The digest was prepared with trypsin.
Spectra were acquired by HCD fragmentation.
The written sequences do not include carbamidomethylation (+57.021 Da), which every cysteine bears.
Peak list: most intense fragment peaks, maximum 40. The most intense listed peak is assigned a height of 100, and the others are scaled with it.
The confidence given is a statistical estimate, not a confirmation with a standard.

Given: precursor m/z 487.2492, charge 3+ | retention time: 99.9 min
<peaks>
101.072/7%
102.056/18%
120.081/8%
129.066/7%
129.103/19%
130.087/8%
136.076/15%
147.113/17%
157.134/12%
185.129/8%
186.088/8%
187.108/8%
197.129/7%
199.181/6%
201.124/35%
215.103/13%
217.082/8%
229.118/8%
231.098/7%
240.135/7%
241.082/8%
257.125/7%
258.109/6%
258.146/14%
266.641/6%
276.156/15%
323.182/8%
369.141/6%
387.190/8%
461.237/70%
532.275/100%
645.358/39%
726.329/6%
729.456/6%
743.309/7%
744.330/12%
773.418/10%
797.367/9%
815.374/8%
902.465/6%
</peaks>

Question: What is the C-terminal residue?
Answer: K (lysine).

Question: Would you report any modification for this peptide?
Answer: Nope.

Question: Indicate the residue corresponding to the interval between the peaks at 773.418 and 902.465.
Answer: The peaks are 129.047 apart, matching glutamate (E) with residue mass 129.043.

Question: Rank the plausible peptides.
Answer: VDLTEEGALAGQEK
Estimated confidence: very strong

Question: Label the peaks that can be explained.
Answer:
147.113: y1
276.156: y2
461.237: y4
532.275: y5
266.641: y5^2+
645.358: y6
323.182: y6^2+
773.418: y8
902.465: y9
215.103: b2
815.374: b8
129.103: y1-18
130.087: y1-17
258.146: y2-18
387.190: y3-17
726.329: b7-18
797.367: b8-18
187.108: a2
129.066: internal GA
157.134: internal AL-28
185.129: internal AL
186.088: internal GQ
201.124: internal DL-28
229.118: internal DL
231.098: internal TE
257.125: internal AGQ
258.109: internal QE
101.072: immonium Q
102.056: immonium E